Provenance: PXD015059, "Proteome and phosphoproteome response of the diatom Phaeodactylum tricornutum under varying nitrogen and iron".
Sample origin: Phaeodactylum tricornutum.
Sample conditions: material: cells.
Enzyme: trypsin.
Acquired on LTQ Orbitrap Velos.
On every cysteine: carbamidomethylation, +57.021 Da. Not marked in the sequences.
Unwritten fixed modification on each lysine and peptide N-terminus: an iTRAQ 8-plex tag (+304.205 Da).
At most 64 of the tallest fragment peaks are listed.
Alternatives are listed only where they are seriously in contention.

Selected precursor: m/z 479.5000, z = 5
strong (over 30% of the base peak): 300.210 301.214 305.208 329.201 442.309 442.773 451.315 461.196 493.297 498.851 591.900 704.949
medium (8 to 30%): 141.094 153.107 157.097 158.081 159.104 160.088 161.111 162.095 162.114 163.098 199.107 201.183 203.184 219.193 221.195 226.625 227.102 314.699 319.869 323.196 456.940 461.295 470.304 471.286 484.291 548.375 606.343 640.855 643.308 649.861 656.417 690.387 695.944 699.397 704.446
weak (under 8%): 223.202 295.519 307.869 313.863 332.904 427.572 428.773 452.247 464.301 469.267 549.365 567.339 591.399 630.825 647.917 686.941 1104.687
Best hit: M(ox)KTPESVLKK
Probability: 99%
Molecular formula: C79[13C]28H189N25[15N]4O28S; Calculated monoisotopic mass: 2392.4798 Da; Error: -6.8 ppm; Explained intensity: 50%; Cleavages seen: 9 of 9; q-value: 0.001; Order not shown by the fragments: none
Fragment assignments: internal TP = 199.107, internal PE = 227.102, intact tag = 305.208, y3+++ = 332.904, y2++ = 442.309, b2++ = 442.773, y1 = 451.315, b1 = 452.247, y7+++ = 470.304, b3-H2O++ = 484.291, b3++ = 493.297, y3++ = 498.851, y5++ = 591.900, b5++ = 606.343, b6-H2O++ = 640.855, y6-NH3++ = 647.917, b6++ = 649.861, y6++ = 656.417, b7-H2O++ = 690.387, y7-H2O++ = 695.944, b7++ = 699.397, y7++ = 704.949